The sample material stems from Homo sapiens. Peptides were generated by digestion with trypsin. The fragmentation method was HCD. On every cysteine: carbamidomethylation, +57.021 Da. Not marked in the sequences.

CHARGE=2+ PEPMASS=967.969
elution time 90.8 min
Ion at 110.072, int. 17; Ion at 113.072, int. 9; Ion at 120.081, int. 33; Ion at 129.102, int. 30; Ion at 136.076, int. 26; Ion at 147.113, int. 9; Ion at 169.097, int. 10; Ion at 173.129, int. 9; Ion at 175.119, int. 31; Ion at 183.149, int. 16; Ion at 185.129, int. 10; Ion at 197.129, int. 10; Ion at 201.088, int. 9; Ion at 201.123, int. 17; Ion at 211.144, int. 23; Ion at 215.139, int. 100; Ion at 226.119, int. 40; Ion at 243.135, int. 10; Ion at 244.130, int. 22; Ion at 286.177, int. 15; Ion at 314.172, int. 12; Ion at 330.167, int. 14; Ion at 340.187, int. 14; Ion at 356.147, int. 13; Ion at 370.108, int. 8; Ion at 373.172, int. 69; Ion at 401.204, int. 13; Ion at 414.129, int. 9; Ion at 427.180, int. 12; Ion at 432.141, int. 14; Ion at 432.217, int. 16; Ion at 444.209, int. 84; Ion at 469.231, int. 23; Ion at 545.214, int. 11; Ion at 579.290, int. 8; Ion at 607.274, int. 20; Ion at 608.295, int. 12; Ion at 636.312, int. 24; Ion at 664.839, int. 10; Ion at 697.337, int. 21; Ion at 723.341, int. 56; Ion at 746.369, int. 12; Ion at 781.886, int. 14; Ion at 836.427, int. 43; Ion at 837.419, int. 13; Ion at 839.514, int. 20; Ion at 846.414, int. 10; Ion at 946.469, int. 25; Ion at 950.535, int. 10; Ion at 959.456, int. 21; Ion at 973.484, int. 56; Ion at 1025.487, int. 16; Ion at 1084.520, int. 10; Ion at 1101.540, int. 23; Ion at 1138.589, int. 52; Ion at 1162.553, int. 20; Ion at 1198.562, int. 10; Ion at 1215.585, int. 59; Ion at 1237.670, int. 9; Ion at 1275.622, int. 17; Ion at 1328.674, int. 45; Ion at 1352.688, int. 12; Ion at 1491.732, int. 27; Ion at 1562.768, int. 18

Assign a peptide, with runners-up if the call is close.
(carb)-SLEAYLNQHLSGFGAER [secure]

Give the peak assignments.
m/z 175.119: y1
m/z 432.217: y4
m/z 579.290: y5
m/z 636.312: y6
m/z 723.341: y7
m/z 836.427: y8
m/z 973.484: y9
m/z 1101.540: y10
m/z 1215.585: y11
m/z 608.295: y11²⁺
m/z 1328.674: y12
m/z 664.839: y12²⁺
m/z 1491.732: y13
m/z 746.369: y13²⁺
m/z 1562.768: y14
m/z 781.886: y14²⁺
m/z 846.414: y15²⁺
m/z 244.130: b2
m/z 373.172: b3
m/z 444.209: b4
m/z 607.274: b5
m/z 1084.520: y10-NH3
m/z 1198.562: y11-NH3
m/z 226.119: b2-H2O
m/z 959.456: precursor-NH3²⁺
m/z 173.129: internal LS-CO
m/z 201.088: internal EA
m/z 201.123: internal LS
m/z 215.139: internal LE-CO
m/z 243.135: internal LE
m/z 314.172: internal LEA
m/z 110.072: H immonium
m/z 120.081: F immonium
m/z 136.076: Y immonium